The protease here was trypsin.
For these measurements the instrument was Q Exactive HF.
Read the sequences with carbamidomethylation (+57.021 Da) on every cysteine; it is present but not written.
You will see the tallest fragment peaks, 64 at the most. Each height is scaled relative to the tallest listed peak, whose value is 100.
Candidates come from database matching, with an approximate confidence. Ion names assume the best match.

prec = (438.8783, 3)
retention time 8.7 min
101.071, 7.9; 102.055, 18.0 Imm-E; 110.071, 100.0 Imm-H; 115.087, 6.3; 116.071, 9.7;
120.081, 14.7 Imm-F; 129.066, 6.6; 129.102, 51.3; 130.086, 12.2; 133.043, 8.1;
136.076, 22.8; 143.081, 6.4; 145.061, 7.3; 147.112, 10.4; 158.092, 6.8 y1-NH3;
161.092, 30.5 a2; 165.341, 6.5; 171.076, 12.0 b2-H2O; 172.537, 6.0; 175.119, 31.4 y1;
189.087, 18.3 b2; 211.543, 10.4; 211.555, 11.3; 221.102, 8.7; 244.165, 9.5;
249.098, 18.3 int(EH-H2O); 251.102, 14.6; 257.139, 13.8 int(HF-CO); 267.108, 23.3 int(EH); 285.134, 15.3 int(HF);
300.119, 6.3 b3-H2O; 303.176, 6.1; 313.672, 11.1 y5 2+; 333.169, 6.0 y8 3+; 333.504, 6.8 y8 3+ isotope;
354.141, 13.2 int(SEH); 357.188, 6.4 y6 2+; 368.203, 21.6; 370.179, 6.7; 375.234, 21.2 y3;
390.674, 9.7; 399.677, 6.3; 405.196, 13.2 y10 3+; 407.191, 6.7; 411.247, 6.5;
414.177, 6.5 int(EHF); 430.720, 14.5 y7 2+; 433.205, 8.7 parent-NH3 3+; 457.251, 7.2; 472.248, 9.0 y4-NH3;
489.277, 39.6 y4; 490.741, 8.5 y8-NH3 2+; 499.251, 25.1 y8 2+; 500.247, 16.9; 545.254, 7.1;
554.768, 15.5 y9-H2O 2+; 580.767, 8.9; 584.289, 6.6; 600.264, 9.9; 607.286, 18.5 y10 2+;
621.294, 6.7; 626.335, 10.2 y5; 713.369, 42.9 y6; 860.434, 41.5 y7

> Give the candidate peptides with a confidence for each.
TSEHFSHNTVR
Est. probability: 99%